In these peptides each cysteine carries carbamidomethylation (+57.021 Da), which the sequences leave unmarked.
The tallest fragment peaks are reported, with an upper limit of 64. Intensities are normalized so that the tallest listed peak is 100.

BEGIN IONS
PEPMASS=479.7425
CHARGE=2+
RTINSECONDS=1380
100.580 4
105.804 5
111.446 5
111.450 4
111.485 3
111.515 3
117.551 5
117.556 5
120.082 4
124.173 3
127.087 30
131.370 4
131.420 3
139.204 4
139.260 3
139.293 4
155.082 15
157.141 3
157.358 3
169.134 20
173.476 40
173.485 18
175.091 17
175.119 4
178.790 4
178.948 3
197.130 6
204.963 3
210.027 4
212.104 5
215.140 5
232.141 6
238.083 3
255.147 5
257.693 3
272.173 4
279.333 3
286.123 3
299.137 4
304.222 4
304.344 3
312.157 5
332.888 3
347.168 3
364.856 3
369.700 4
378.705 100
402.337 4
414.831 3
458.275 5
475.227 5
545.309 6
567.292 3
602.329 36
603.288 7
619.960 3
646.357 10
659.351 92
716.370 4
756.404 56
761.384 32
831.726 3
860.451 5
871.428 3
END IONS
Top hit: AMPGGSSVPR - confident, 99%
Monoisotopic mass: 957.4702 Da
Error: +0.3 ppm
Backbone bonds with an ion: 7 of 9
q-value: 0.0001
Protein match: D-lactate dehydrogenase (cytochrome) (DVU_0253, Q72FG1)
Position in protein: 689-698
Fragment matches:
175.12,y_1
272.17,y_2
458.28,y_4
545.31,y_5
602.33,y_6
659.35,y_7
756.40,y_8
378.71,y_8++
255.15,y_2-NH3
369.70,y_8-H2O++
175.09,a_2
127.09,PG-CO internal
155.08,PG internal
169.13,VP-CO internal
197.13,VP internal
212.10,PGG internal
286.12,MPG internal
299.14,PGGS internal

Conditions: This one is from Nitratidesulfovibrio vulgaris str. Hildenborough. The study examines how the sulfonamide antibiotic sulfamethoxazole (SMX) affects the physiology and proteome of the sulfate-reducing bacterium Nitratidesulfovibrio vulgaris Hildenborough, which transforms SMX anaerobically. Triplicate cultures grown on hydrogen plus acetate with sulfate, with or without 100 µM SMX, and SMX cultures grown with lactate and sulfate were harvested in stationary phase for label-free shotgun proteomics. Experimental condition: strain: Hildenborough DSM 644; material: whole cell pellet; treatment: no sulfamethoxazole; dose: 0 µM; medium: hydrogen, acetate, sulfate; time: day 31, late stationary phase; extract: tryptic digest of crude extract. The digesting enzyme was trypsin. Instrument: Orbitrap Fusion (fragmentation by HCD).